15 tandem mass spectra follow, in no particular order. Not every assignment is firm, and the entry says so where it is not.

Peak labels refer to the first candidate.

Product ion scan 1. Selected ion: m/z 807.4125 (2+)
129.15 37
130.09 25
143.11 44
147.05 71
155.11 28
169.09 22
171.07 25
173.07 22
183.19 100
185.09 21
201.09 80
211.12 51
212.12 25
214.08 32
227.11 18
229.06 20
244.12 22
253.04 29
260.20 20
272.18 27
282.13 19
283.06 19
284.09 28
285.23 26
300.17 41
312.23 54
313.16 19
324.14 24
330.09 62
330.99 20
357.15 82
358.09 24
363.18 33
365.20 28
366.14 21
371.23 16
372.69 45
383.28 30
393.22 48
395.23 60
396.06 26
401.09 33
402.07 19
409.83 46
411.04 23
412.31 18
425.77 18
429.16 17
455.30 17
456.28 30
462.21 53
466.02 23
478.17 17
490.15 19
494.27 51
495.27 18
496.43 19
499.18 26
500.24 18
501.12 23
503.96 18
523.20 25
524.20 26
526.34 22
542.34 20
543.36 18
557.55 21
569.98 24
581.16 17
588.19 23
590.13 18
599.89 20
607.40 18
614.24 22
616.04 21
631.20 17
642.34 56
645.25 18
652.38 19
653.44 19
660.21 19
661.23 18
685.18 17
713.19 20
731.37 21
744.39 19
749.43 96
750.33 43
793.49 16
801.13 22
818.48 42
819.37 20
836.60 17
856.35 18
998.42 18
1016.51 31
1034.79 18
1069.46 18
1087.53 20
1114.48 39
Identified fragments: 147.05 = y1 +K, 260.20 = y2 +L, 357.15 = y3 +P, 456.28 = y4 +V, 652.38 = y6 +PV, 749.43 = y7 +P, 1114.48 = y10 +PTS[Phospho], 201.09 = b2 +EA, 330.09 = b3 +E, 429.16 = b4 +V, 818.48 = y8-H3PO4, 409.83 = y8-H3PO4^2, 1016.51 = y10-H3PO4, 1087.53 = y11-H3PO4, 173.07 = a2, 358.09 = y3+i, 750.33 = y7+i, 819.37 = y8-H3PO4+i
Sequences that fit: {"EAEVAPTS[Phospho]PPVVPLK": "fairly high, 85%", "EAEVAPT[Phospho]SPPVVPLK": "very low, 10%"}

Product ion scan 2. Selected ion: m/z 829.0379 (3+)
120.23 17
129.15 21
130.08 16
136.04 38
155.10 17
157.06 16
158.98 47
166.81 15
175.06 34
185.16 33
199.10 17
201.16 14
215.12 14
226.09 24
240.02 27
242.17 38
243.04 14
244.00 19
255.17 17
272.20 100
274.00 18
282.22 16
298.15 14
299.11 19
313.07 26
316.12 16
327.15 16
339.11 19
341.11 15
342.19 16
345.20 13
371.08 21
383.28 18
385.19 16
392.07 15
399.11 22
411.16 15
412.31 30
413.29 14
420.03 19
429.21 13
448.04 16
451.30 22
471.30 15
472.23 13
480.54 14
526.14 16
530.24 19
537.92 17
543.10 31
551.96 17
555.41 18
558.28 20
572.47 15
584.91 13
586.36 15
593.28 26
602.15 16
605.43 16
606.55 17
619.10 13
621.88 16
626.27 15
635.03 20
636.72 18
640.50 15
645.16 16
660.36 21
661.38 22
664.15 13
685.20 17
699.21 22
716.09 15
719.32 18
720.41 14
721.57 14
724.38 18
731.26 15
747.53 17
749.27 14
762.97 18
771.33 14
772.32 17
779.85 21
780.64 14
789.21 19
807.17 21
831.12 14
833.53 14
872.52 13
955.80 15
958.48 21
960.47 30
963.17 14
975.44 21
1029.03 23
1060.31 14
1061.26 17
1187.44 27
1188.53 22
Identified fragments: nothing assigned
Sequences that fit: unidentified

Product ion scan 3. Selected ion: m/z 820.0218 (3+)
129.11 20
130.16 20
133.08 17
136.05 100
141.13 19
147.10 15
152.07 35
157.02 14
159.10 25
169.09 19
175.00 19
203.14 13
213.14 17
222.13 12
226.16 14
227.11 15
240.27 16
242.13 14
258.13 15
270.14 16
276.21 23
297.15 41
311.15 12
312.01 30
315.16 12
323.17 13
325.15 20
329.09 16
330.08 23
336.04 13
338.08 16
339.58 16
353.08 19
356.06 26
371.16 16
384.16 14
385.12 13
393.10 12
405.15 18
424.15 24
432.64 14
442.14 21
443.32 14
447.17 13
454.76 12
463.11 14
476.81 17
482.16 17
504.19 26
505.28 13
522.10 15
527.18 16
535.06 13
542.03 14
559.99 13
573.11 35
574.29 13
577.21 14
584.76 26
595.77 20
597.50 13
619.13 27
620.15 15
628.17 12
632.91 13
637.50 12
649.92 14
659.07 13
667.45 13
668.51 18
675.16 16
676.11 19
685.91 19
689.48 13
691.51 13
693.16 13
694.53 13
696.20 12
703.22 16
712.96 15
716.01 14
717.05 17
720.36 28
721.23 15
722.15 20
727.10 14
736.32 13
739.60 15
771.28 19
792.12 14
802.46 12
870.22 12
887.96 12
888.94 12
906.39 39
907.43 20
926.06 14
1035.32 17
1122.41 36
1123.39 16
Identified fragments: nothing assigned
Sequences that fit: not identified

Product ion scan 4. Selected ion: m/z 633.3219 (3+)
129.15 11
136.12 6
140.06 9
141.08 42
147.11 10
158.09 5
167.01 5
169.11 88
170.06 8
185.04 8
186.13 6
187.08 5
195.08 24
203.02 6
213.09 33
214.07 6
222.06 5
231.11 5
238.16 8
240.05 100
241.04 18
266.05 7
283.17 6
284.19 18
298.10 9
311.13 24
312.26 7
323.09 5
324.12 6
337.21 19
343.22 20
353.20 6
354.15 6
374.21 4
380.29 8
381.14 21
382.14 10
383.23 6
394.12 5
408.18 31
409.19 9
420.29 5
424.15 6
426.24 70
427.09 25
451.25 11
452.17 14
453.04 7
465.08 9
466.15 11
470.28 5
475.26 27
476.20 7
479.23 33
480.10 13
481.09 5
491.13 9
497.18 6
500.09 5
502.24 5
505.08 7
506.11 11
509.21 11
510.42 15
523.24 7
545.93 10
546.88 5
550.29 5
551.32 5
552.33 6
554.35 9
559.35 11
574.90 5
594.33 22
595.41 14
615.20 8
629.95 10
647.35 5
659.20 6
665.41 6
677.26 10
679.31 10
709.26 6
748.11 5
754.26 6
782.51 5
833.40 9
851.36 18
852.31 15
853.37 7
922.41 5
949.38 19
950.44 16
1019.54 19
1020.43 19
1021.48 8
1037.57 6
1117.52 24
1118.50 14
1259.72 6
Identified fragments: 147.11 = y1 +K, 343.22 = y3 +PV, 852.31 = y7, 949.38 = y8 +P, 1117.52 = y10 +PA, 559.35 = y10^2, 1259.72 = y12 +AA, 231.11 = b2 +ET, 470.28 = b5 +APA, 709.26 = b8 +APA, 426.24 = y4-H3PO4, 506.11 = y4-H2O, 554.35 = y5-H3PO4, 851.36 = y8-H3PO4, 922.41 = y9-H3PO4, 1019.54 = y10-H3PO4, 545.93 = y11-H3PO4^2, 629.95 = y13-H3PO4^2, 665.41 = y14-H3PO4^2, 213.09 = b2-H2O, 381.14 = b4-H2O, 452.17 = b5-H2O, 203.02 = a2, 427.09 = y4-H3PO4+i, 853.37 = y7+i, 1118.50 = y10+i
Sequences that fit: {"ETAPAAPAAPAPAEKT[Phospho]PVK selected as M+1": "high, 99%"}

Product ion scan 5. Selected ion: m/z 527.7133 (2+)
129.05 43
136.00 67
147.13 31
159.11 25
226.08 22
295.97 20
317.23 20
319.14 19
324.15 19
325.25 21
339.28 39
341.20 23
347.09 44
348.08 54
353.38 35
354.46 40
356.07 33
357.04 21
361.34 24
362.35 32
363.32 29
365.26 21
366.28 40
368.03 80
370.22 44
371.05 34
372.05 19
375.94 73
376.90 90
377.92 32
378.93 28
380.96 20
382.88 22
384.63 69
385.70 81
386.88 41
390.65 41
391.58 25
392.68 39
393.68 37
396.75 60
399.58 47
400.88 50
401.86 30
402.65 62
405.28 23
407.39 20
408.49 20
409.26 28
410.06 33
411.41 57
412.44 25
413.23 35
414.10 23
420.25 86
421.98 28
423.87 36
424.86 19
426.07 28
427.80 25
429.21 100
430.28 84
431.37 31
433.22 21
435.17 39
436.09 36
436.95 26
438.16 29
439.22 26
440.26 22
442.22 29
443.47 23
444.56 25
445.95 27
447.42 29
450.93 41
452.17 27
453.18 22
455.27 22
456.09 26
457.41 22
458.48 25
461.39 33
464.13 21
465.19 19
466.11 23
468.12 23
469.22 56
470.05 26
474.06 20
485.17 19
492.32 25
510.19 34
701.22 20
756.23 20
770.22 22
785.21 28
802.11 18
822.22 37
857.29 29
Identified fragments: nothing assigned
Sequences that fit: unknown

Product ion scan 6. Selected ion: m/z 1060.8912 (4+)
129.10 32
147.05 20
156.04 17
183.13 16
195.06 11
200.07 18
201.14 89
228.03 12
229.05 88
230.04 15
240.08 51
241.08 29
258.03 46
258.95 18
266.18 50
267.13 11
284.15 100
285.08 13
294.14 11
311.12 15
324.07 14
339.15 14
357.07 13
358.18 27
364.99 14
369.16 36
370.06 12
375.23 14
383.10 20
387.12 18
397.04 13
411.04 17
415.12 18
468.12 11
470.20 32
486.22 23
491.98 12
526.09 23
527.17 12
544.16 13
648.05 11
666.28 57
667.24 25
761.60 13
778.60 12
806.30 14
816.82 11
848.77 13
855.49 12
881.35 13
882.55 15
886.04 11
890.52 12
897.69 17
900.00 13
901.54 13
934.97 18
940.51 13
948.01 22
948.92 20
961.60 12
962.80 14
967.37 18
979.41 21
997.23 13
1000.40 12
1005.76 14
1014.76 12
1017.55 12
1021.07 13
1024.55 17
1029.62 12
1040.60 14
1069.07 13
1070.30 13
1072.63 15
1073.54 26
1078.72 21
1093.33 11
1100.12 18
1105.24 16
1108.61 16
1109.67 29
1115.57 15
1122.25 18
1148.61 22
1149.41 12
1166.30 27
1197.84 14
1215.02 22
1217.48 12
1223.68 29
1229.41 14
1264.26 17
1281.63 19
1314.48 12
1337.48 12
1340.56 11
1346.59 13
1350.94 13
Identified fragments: 147.05 = y1 +K, 284.15 = y2 +H, 383.10 = y3 +V, 470.20 = y4 +S, 666.28 = y6 +PV, 1017.55 = y9 +IAS[Phospho], 229.05 = b2 +VE, 358.18 = b3 +E, 486.22 = b4 +Q, 129.10 = y1-H2O, 266.18 = y2-H2O, 806.30 = y8-H3PO4, 1000.40 = y9-NH3, 948.01 = y17-H3PO4^2, 468.12 = b4-H2O, 1093.33 = b9-H2O, 201.14 = a2, 667.24 = y6+i
Sequences that fit: {"VEEQVEDS[Phospho]DDEEDDDS[Phospho]HDDEEERESTIAS[Phospho]PVSVHK": "fairly high, 95%"}

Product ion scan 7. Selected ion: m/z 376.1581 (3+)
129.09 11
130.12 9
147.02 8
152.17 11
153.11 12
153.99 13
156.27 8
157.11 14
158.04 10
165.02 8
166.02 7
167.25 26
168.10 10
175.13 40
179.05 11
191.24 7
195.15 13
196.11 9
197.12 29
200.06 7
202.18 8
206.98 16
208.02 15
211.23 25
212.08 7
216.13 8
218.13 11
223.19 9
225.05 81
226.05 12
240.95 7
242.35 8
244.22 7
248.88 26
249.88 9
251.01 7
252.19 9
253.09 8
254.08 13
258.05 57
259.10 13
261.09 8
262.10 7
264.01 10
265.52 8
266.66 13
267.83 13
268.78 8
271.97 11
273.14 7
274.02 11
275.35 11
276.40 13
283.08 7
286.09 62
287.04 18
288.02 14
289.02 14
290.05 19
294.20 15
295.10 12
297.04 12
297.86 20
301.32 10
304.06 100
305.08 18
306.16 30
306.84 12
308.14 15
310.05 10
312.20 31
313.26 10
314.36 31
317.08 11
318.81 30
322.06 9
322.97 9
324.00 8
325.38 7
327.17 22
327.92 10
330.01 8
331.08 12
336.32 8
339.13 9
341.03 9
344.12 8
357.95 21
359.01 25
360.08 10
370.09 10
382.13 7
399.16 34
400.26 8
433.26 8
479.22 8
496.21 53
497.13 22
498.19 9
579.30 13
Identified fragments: nothing assigned
Sequences that fit: not identified

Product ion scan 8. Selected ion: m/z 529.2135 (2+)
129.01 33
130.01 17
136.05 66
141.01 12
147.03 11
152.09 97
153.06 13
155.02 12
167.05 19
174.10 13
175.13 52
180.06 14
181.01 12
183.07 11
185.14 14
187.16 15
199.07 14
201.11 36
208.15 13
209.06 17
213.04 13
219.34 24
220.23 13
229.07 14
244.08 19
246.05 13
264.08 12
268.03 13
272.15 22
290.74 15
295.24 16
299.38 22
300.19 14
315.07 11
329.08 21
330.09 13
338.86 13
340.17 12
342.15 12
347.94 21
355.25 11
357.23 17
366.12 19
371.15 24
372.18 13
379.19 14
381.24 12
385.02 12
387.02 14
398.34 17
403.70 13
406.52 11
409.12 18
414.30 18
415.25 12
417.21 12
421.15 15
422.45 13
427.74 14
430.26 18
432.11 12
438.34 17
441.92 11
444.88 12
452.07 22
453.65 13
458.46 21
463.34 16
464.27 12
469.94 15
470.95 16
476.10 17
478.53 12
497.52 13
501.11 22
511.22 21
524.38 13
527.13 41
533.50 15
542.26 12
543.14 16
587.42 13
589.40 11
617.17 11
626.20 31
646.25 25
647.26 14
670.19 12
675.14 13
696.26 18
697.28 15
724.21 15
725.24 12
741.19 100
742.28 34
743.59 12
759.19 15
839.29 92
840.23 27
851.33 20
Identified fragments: 219.34 = y2 +LS, 272.15 = b2 +DR, 329.08 = b3 +G, 724.21 = b6 +S[Phospho]EV, 839.29 = b7 +D, 527.13 = b5-H3PO4, 626.20 = b6-H3PO4, 741.19 = b7-H3PO4, 244.08 = a2, 742.28 = b7-H3PO4+i, 840.23 = b7+i
Sequences that fit: {"DRGS[Phospho]EVDLS": "high, 99%"}

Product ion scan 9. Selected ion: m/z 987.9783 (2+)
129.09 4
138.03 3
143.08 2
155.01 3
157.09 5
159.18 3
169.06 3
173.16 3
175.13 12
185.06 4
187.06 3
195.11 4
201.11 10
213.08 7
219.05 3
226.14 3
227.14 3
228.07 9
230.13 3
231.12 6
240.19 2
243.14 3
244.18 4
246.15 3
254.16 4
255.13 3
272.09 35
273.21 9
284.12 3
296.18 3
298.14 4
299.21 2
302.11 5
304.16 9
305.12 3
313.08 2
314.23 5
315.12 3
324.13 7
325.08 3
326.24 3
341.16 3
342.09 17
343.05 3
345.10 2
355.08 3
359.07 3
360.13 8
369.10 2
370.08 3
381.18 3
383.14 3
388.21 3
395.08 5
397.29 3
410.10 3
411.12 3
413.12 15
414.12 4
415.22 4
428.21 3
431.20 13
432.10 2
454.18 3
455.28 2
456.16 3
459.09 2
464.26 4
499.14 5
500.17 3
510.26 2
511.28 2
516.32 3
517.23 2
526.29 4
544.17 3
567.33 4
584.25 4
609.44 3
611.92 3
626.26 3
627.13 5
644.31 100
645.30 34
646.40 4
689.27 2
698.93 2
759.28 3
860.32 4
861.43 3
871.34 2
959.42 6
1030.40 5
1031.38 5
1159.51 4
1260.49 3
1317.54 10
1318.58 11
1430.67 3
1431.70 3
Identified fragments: nothing assigned
Sequences that fit: unidentified

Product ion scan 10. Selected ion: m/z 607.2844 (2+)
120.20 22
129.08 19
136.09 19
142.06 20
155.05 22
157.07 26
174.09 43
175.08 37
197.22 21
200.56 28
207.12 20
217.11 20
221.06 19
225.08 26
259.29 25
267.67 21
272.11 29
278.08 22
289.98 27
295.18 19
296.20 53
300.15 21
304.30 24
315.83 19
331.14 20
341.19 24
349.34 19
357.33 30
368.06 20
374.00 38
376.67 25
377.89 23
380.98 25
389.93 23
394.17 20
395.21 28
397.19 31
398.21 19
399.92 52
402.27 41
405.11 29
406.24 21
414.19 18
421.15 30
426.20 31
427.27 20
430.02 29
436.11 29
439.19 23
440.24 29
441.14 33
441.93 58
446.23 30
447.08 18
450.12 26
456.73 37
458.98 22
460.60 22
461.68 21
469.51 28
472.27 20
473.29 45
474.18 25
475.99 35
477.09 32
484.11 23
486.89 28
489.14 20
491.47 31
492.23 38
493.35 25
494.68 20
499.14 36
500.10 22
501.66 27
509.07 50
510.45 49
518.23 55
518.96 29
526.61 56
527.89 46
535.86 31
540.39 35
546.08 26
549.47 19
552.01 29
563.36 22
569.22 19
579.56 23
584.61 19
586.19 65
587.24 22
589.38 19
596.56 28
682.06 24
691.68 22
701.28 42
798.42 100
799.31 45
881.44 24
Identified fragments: 402.27 = y3 +LNR, 473.29 = y4 +A, 701.28 = y6 +DL, 798.42 = y7 +P, 399.92 = y7^2, 157.07 = y1-H2O, 272.11 = y2-NH3, 881.44 = y8-H3PO4, 217.11 = b2-H2O, 207.12 = a2, 799.31 = y7+i
Sequences that fit: {"FST[Phospho]PDLALNR": "low, 55%", "FS[Phospho]TPDLALNR": "low, 40%"}

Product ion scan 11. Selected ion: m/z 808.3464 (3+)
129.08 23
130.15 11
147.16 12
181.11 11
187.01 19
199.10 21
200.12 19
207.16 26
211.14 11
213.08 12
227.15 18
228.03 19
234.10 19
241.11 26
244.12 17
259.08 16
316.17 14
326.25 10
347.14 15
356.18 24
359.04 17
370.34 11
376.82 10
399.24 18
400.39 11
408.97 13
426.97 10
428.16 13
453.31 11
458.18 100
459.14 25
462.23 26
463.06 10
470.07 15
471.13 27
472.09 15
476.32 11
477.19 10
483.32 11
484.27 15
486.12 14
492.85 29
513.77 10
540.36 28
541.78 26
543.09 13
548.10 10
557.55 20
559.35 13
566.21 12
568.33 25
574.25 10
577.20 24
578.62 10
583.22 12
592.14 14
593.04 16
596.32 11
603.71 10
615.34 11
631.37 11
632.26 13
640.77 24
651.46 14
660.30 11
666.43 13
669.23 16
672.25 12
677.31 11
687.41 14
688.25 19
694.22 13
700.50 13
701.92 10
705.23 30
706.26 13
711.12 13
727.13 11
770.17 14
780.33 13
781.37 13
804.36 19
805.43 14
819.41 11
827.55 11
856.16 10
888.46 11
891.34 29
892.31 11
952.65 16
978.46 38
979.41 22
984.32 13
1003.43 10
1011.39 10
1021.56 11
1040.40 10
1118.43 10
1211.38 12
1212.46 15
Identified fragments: 147.16 = y1 +K, 234.10 = y2 +S, 347.14 = y3 +L, 462.23 = y4 +D, 577.20 = y5 +D, 705.23 = y6 +Q, 804.36 = y7 +V, 891.34 = y8 +S, 978.46 = y9 +S, 1212.46 = y11 +SF, 228.03 = b2 +AR, 356.18 = b3 +K, 471.13 = b4 +D, 541.78 = b9^2, 1211.38 = b10 +E, 129.08 = y1-H2O, 688.25 = y6-NH3, 669.23 = b6-H3PO4, 492.85 = b9-H3PO4^2, 463.06 = y4+i, 706.26 = y6+i, 892.31 = y8+i, 979.41 = y9+i
Sequences that fit: {"ARKDS[Phospho]EEGEESFSSVQDDLSK": "high, 98%"}

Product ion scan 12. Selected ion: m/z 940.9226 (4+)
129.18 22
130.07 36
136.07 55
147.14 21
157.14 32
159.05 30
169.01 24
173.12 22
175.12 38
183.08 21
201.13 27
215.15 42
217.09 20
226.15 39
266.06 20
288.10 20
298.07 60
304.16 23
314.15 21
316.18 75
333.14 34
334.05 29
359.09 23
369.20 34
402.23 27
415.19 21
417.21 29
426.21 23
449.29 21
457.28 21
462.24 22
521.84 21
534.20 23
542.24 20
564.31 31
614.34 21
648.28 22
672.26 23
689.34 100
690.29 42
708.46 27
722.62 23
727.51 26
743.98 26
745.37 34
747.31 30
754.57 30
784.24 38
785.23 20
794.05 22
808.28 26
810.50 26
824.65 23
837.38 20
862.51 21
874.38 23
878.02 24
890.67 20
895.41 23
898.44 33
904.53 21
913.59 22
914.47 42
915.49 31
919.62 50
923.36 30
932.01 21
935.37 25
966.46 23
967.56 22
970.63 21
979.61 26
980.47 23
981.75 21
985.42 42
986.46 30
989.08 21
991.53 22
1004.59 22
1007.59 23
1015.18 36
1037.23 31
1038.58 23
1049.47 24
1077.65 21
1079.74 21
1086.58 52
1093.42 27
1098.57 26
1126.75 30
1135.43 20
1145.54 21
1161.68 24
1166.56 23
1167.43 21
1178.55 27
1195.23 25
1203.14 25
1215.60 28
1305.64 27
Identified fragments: nothing assigned
Sequences that fit: unassigned

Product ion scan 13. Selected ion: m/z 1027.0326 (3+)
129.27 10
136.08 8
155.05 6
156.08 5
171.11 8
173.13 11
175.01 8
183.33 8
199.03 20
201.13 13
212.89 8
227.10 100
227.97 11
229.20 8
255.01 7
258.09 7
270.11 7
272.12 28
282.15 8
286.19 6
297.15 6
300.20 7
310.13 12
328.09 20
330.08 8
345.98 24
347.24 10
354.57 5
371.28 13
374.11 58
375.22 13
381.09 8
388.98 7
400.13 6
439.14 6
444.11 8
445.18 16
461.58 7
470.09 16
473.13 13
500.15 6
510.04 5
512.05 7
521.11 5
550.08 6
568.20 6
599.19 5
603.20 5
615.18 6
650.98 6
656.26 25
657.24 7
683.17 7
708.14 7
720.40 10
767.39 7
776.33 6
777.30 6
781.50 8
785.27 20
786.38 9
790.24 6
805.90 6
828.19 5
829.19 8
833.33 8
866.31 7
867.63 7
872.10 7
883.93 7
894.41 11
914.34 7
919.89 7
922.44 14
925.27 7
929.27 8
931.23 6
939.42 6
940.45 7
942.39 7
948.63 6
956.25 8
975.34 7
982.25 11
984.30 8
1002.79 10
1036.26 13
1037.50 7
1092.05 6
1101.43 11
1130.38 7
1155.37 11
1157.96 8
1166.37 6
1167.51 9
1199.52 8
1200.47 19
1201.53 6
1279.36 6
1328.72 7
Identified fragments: nothing assigned
Sequences that fit: none found

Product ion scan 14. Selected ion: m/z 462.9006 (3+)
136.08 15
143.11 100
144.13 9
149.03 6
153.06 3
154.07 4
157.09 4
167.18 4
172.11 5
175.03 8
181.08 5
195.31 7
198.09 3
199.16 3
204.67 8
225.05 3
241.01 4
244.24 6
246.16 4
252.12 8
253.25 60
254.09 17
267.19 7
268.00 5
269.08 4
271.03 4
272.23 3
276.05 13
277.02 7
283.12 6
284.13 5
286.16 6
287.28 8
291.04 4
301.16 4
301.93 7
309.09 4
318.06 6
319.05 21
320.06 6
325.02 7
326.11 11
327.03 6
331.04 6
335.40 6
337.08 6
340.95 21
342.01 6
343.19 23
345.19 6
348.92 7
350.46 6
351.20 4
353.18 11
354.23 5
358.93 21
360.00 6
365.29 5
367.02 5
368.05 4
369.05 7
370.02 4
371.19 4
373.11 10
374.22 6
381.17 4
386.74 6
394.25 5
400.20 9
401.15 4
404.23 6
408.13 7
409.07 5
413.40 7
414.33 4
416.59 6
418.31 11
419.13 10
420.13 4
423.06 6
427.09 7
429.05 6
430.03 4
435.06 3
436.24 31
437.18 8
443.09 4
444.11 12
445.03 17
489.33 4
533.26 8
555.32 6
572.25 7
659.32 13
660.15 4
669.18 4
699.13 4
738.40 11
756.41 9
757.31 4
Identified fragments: 175.03 = y1 +R, 246.16 = y2 +A, 343.19 = y3 +P, 444.11 = y4 +T, 572.25 = y5 +Q, 659.32 = y6 +S, 756.41 = y7 +P, 353.18 = b3 +RPV, 326.11 = y3-NH3, 738.40 = y7-H2O, 418.31 = y8-H2O^2, 436.24 = b4-H3PO4, 533.26 = b5-H3PO4, 437.18 = b4-H3PO4+i, 660.15 = y6+i, 757.31 = y7+i
Sequences that fit: {"RPVT[Phospho]PPSQTPAR": "high, 98%"}

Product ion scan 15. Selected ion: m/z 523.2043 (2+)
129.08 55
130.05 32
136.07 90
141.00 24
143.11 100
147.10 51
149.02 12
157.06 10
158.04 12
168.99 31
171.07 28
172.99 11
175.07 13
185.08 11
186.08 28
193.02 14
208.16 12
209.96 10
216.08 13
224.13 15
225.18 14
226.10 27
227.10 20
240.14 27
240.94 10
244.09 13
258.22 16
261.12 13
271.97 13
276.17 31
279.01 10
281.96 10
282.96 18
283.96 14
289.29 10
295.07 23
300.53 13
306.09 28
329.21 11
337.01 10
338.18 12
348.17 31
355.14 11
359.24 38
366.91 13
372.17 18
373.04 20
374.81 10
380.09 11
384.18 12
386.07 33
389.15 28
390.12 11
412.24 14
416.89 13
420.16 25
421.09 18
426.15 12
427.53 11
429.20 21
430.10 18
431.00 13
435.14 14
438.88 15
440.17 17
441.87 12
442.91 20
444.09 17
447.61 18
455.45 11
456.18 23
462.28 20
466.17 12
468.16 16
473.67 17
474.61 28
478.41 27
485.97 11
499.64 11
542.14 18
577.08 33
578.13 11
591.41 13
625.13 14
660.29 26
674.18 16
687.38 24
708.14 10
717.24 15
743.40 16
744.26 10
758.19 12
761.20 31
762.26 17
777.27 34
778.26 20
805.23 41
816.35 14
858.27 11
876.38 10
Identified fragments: 147.10 = y1 +K, 261.12 = y2 +N, 348.17 = y3 +S, 462.28 = y4 +N, 577.08 = y5 +D, 708.14 = y6 +M, 171.07 = b2 +AV, 338.18 = b3 +S[Phospho], 129.08 = y1-H2O, 777.27 = y7-H3PO4, 876.38 = y8-H3PO4, 240.14 = b3-H3PO4, 143.11 = a2, 578.13 = y5+i, 778.26 = y7-H3PO4+i
Sequences that fit: {"AVS[Phospho]MDNSNK": "high, 99%"}

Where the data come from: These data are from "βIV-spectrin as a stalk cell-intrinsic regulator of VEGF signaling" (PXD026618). The sample was prepared from Mus musculus. Tandem mass spectra were obtained on Orbitrap Fusion Lumos. Expect fragment mass errors of up to 0.5 m/z.